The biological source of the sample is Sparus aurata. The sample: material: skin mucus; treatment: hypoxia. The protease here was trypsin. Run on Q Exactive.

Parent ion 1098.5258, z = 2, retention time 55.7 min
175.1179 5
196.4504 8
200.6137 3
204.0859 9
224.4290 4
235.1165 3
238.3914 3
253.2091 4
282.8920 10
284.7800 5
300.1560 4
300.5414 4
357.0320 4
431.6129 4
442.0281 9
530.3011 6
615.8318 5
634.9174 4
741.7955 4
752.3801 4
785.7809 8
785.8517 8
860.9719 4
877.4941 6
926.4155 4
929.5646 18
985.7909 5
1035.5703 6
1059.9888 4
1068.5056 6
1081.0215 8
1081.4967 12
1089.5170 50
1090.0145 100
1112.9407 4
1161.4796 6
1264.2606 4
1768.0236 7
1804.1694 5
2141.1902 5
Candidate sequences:
  QMERDESVGESAPHIANIGR (0.90)
PTMs: none
Chemical formula: C89H146N30O33S
Precursor error: -0.9 ppm
Backbone bonds with an ion: 5 of 19
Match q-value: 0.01
Protein: F-actin-capping protein subunit beta (CAPZB, A0A671TJJ0)
Taxon: Sparus aurata
Identified fragments:
175.1179 y1
235.1165 internal PH
530.3011 y5
877.4941 y8
926.4155 b17++
1035.5703 y10
1089.5170 parent-H2O++
1090.0145 parent-NH3++
1161.4796 b10